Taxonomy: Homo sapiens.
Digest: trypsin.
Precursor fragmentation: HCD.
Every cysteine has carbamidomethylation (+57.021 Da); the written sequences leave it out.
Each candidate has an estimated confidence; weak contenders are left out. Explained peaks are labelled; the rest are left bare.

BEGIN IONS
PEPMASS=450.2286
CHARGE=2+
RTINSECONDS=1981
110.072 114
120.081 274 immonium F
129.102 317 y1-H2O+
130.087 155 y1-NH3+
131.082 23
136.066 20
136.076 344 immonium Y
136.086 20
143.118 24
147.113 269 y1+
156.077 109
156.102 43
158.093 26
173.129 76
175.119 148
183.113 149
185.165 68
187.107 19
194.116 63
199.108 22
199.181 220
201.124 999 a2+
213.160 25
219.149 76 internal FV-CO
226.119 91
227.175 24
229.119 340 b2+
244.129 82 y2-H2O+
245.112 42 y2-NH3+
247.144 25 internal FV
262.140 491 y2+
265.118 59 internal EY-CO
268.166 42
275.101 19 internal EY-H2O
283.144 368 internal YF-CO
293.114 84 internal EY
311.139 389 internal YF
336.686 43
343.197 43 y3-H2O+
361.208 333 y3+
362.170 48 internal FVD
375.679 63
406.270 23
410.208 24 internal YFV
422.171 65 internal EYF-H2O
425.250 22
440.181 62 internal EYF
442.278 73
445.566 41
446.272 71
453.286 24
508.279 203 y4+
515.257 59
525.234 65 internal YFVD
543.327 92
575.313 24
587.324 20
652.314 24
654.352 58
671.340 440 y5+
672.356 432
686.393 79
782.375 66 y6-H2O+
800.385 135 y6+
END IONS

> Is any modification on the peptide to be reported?
No, nothing to report.

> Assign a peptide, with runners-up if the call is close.
VEYFVDK
ID confidence: very high, 99%

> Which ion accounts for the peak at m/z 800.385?
m/z 800.385 is assigned as y6+, that is, the last 6 residues (EYFVDK), charge 1+.

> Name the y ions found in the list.
y1, y2, y3, y4, y5 and y6.